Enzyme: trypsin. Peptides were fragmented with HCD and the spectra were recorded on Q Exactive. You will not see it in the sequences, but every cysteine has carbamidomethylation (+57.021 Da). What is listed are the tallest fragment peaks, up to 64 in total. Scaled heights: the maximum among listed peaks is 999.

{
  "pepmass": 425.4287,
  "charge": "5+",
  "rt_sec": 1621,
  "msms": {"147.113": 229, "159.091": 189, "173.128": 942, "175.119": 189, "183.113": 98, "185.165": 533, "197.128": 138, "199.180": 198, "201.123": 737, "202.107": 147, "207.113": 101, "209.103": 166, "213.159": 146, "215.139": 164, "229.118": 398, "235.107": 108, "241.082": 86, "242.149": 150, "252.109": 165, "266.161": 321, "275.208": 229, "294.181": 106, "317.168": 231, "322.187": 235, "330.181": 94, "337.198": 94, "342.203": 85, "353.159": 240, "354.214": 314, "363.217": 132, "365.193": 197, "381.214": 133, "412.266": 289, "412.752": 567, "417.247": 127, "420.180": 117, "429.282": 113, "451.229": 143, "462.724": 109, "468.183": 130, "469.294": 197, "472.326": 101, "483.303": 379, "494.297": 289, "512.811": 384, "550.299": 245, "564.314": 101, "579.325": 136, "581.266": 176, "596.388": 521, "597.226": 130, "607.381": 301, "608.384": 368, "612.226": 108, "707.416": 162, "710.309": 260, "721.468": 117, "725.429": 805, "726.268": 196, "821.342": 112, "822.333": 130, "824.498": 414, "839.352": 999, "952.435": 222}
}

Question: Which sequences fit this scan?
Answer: LNHTDEELFSLVELAHKK
Probability correct: 99%

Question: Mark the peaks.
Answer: 147.113 [y1] | 173.128 [internal-SL-CO] | 183.113 [internal-SL-H2O] | 185.165 [internal-LV-CO] | 201.123 [internal-SL] | 207.113 [internal-FS-CO] | 209.103 [internal-AH] | 213.159 [internal-LV] | 229.118 [internal-VE] | 235.107 [internal-FS] | 252.109 [internal-NH] | 266.161 [internal-HK] | 275.208 [y2] | 322.187 [internal-LAH] | 337.198 [a3] | 342.203 [internal-LVE] | 353.159 [internal-NHT] | 354.214 [y6-H2O^2] | 363.217 [y6^2] | 365.193 [b3] | 412.266 [y3] | 412.752 [y7^2] | 420.180 [b7^2] | 451.229 [internal-ELAH] | 468.183 [internal-NHTD] | 469.294 [y8^2] | 483.303 [y4] | 512.811 [y9^2] | 581.266 [b5] | 596.388 [y5] | 710.309 [b6] | 725.429 [y6] | 821.342 [b7-H2O] | 822.333 [b7-NH3] | 824.498 [y7] | 839.352 [b7] | 952.435 [b8]

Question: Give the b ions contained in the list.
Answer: b3, b5, b6, b7 and b8.